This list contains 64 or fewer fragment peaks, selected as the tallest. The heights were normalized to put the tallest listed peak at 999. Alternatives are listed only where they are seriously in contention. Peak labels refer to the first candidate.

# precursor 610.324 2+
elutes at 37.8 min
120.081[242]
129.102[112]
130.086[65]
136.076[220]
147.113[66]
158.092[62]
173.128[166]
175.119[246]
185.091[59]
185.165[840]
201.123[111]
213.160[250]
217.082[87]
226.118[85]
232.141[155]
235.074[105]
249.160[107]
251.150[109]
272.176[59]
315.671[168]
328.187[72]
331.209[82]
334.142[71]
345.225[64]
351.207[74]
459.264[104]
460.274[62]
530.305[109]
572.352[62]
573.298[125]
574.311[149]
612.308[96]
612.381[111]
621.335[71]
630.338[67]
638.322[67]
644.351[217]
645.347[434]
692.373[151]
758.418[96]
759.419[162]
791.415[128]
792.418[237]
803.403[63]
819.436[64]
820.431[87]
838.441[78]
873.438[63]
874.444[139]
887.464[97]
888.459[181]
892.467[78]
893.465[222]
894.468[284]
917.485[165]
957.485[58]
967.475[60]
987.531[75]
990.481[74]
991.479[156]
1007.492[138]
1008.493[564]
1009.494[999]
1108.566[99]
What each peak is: 185.165: a2, 213.160: b2, 175.119: y1, 120.081: imm. F, 644.351: y6, 232.141: y2, 1007.492: y9, 791.415: y7, 459.264: y4, 331.209: y3, 892.467: y8, 328.187: b3, 158.092: y1-NH3
Proposed peptide: LVDTFANQVGR, 98%
Modifications: none
Theoretical neutral mass: 1218.6357 Da
Bonds covered: 8 of 10
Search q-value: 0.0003
Observed mass: 1218.633 Da

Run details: Enzyme: trypsin. The spectra come from Q Exactive Plus, and fragmentation was by HCD.